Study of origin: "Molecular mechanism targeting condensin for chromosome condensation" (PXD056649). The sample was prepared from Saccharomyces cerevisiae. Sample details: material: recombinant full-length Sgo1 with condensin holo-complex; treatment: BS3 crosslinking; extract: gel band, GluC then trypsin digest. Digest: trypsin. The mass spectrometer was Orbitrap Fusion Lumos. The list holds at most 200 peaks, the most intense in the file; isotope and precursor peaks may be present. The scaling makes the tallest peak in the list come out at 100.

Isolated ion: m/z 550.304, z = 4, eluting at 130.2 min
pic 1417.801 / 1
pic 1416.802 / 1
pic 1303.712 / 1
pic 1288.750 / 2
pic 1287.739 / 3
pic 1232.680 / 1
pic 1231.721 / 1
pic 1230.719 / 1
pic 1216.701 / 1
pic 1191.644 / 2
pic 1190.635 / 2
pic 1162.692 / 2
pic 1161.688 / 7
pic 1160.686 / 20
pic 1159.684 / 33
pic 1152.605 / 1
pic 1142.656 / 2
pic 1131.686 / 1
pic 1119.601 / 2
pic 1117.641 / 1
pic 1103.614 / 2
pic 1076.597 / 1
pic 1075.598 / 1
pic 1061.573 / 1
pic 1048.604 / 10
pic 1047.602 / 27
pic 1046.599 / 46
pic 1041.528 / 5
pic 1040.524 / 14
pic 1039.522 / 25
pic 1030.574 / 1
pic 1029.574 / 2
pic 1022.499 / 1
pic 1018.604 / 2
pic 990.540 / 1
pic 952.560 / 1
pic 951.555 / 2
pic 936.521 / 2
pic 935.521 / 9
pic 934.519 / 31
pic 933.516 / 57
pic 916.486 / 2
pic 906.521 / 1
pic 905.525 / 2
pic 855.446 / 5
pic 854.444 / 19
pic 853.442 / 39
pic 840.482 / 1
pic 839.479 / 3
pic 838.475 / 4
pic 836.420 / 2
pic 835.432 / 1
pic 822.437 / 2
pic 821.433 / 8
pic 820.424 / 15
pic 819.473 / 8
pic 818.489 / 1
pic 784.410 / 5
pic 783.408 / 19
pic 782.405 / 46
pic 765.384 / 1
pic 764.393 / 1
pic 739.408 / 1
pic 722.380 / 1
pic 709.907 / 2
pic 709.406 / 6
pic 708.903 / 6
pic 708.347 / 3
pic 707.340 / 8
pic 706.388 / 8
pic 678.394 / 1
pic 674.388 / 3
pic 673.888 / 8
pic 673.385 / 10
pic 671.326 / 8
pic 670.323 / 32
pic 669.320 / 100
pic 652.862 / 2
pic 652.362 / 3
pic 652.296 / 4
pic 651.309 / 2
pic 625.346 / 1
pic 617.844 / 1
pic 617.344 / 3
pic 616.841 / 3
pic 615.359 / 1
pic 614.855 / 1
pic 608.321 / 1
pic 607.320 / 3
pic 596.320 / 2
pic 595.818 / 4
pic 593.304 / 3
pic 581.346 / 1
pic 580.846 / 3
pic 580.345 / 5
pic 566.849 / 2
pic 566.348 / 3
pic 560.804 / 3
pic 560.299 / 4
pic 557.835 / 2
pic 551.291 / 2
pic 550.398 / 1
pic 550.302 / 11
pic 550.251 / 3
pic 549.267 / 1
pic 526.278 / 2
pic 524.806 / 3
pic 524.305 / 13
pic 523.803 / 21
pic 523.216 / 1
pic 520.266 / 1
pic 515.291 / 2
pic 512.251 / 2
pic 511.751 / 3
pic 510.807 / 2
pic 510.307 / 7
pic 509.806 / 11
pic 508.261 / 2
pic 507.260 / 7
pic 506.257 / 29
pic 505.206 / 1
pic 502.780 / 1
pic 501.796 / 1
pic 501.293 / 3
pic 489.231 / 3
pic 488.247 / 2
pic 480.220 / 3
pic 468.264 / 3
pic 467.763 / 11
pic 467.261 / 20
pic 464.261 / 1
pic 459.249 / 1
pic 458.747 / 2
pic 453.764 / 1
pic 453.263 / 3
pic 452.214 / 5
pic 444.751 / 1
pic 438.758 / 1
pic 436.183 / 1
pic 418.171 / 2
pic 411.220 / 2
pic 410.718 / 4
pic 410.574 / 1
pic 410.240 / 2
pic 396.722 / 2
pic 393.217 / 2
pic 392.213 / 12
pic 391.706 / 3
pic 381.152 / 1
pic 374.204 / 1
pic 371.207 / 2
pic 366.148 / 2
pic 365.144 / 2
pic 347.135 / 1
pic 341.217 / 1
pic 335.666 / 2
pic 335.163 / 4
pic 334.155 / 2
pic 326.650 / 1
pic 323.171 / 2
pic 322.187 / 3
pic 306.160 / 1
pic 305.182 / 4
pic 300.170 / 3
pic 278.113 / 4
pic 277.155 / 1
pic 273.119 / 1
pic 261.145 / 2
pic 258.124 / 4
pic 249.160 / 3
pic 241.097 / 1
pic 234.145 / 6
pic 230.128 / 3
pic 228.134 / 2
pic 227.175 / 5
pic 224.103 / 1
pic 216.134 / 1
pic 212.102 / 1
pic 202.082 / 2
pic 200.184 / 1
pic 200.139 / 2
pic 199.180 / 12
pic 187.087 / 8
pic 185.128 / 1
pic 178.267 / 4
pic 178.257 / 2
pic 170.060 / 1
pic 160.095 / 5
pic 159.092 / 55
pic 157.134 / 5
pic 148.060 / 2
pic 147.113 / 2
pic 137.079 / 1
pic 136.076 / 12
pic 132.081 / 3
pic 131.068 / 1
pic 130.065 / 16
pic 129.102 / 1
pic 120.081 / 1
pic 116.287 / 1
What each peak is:
ion	m/z
y1 +K	147.11
y2 +S	234.15
y3 +A	305.18
y4 +S	392.21
y5 +N	506.26
y6 +Y	669.32
y6++	335.16
y7 +I	782.41
y7++	391.71
y8 +A	853.44
y9 +W	1039.52
y9++	520.27
y10 +L	1152.61
b2 +LI	227.18
b5 +DQH	607.32
b6 +V	706.39
b7 +I	819.47
b7++	410.24
b8 +N	933.52
b8++	467.26
b9 +I	1046.60
b9++	523.80
b10 +L	1159.68
b10++	580.35
b11++ +W	673.39
b12 +A	1416.80
b12++	708.90
y1-H2O	129.10
y2-H2O	216.13
y4-H2O	374.20
y5-H2O	488.25
y5-NH3	489.23
y6-H2O	651.31
y6-NH3	652.30
y6-NH3++	326.65
y7-H2O	764.39
y7-NH3	765.38
y8-H2O	835.43
y8-NH3	836.42
y9-NH3	1022.50
y9-NH3++	511.75
b8-NH3	916.49
b8-NH3++	458.75
b9-NH3	1029.57
b9-NH3++	515.29
b10-NH3	1142.66
a2	199.18
a6	678.39
a8	905.53
a9	1018.60
a10	1131.69
parent++++	550.30
int(AI-CO)	157.13
int(AI)	185.13
int(IN-CO)	200.14
int(NS)	202.08
int(IN)	228.13
int(WA-CO)	230.13
int(IY-CO)	249.16
int(WA)	258.12
int(NSA)	273.12
int(IY)	277.16
int(YN)	278.11
int(LW)	300.17
int(INI)	341.22
int(YNS-H2O)	347.14
int(YNS)	365.14
int(LWA)	371.21
int(DQH)	381.15
int(YNSA)	436.18
int(HVIN)	464.26
int(DQHV)	480.22
Y immonium	136.08
W immonium	159.09
Y immonium isotope	137.08
W immonium isotope	160.10
a2 isotope	200.18
y6++ isotope	335.67
y4 isotope	393.22
b8-NH3++ isotope	459.25
b8++ isotope	467.76
b8++ 2nd isotope	468.26
y5 isotope	507.26
y5 2nd isotope	508.26
y9-NH3++ isotope	512.25
b9++ isotope	524.31
b9++ 2nd isotope	524.81
b10++ isotope	580.85
b10++ 2nd isotope	581.35
b5 isotope	608.32
y6 isotope	670.32
y6 2nd isotope	671.33
b11++ isotope	673.89
b11++ 2nd isotope	674.39
b12++ isotope	709.41
b12++ 2nd isotope	709.91
y7 isotope	783.41
y7 2nd isotope	784.41
y8 isotope	854.44
y8 2nd isotope	855.45
a8 isotope	906.52
b8 isotope	934.52
b8 2nd isotope	935.52
b8 3rd isotope	936.52
b9-NH3 isotope	1030.57
y9 isotope	1040.52
y9 2nd isotope	1041.53
b9 isotope	1047.60
b9 2nd isotope	1048.60
b10 isotope	1160.69
b10 2nd isotope	1161.69
b10 3rd isotope	1162.69
b12 isotope	1417.80
Shortlist: {"LIDQHVINILWAIYNSASK": "99%"}
Modified residues: none | Monoisotopic mass: 2197.1895 Da | Residues the ladder does not order: D3-H5